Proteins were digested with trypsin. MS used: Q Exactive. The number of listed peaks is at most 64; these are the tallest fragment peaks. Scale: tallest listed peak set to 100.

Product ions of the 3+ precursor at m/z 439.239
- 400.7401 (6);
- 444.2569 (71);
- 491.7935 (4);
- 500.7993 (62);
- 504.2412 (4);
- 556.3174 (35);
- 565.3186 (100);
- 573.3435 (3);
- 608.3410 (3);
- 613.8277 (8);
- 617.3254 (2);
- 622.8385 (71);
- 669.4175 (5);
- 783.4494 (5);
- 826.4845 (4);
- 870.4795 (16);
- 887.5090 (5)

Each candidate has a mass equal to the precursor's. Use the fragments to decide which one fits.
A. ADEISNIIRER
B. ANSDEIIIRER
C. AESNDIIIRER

Option A: ADEISNIIRER.

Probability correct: 99%
Interpreted peaks: 400.74 (y6++) | 444.26 (y7++) | 491.79 (y8-H2O++) | 500.80 (y8++) | 556.32 (y4-NH3) | 565.32 (y9++) | 573.34 (y4) | 613.83 (y10-H2O++) | 622.84 (y10++) | 783.45 (y6-NH3) | 870.48 (y7-NH3) | 887.51 (y7)